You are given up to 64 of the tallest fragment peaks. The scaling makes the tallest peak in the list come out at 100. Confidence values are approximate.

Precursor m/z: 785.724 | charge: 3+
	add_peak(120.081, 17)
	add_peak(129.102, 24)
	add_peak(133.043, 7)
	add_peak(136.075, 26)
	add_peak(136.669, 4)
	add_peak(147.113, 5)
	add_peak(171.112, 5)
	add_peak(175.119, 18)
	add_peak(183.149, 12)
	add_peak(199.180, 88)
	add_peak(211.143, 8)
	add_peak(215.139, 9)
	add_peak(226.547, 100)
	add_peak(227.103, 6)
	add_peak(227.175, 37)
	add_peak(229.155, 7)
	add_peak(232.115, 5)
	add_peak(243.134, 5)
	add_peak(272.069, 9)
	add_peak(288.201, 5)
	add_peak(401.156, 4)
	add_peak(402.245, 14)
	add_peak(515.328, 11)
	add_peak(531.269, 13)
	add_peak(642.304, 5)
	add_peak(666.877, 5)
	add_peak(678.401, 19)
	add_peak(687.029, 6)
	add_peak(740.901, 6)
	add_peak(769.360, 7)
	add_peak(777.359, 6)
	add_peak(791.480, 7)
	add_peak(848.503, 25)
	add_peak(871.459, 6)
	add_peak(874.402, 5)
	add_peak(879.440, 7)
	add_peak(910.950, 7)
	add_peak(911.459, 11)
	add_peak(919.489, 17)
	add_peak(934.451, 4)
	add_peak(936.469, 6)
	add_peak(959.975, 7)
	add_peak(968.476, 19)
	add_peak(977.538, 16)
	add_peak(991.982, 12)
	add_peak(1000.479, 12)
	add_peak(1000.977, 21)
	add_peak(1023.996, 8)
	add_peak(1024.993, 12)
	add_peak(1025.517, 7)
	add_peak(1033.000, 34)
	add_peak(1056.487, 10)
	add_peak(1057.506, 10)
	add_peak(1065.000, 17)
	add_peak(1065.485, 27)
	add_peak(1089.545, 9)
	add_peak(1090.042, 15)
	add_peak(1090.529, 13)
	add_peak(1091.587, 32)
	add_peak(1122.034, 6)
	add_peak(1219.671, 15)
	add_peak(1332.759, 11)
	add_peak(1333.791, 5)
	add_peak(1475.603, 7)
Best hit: ILEDEM(+15.99)EM(+15.99)LKNEGLYINIR (0.99)
PTMs: oxidation on M6 and oxidation on M8
Matched intensity: 52%
Order not fixed by the main ion series: D4-M8
Peak assignments:
136.075  Y immonium
171.112  internal-GL
175.119  y1
199.180  a2
215.139  internal-LE-CO
227.175  b2
243.134  internal-LE
288.201  y2
402.245  y3
515.328  y4
666.877  y11++
678.401  y5
791.480  y6
848.503  y7
934.451  y15-NH3++
968.476  b16-H2O++
977.538  y8
991.982  y16-NH3++
1000.479  y16++
1000.977  y16++ isotope
1033.000  y17-CH4SO++
1056.487  y17-NH3++
1065.000  y17++
1091.587  y9
1219.671  y10
1332.759  y11

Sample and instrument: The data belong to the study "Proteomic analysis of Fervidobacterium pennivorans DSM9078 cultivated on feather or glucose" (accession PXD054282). Source species: Fervidobacterium pennivorans DSM 9078. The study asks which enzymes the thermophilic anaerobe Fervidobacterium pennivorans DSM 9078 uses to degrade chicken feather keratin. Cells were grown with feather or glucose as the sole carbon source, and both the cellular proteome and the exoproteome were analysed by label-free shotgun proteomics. The sample: strain: DSM 9078; genome: CP003260. The digestion used trypsin. The mass spectrometer was Orbitrap Exploris 480.